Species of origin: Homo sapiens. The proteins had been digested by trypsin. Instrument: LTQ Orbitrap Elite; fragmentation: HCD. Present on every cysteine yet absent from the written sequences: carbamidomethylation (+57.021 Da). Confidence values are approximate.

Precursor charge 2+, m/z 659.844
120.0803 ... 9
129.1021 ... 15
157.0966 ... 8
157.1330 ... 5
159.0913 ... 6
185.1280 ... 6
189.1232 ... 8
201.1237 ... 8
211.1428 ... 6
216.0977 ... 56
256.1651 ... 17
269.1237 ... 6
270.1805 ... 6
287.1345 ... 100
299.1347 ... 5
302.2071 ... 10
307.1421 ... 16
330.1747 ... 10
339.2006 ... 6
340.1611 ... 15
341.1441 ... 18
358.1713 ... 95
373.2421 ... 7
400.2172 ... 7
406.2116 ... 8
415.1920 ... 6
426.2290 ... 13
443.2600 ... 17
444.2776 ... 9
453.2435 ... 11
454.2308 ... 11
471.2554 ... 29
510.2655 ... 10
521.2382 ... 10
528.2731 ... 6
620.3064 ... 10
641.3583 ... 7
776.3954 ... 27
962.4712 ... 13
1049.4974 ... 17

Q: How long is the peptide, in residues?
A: A total of 12 residues.

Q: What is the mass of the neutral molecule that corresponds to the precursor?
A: It is 1317.673 Da, since (m/z − 1.00728) × 2 gives that value.

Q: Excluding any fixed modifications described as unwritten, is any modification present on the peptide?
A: No modification to report.

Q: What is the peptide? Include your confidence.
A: GVISWGVVDVCK
Estimated probability: 99%
Competing matches: none

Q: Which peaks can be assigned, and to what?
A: 129.10 a2, 157.10 b2, 159.09 imm. W, 256.17 int(GVV), 270.18 b3, 307.14 y2, 339.20 b4-18, 406.21 y3, 521.24 y4, 620.31 y5, 776.40 y7, 962.47 y8, 1049.50 y9

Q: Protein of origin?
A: Complement factor B (CFB, P00751), residues 715 to 726.

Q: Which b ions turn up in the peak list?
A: b2 and b3.

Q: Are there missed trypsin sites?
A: None.

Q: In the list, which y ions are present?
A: y2, y3, y4, y5, y7, y8 and y9.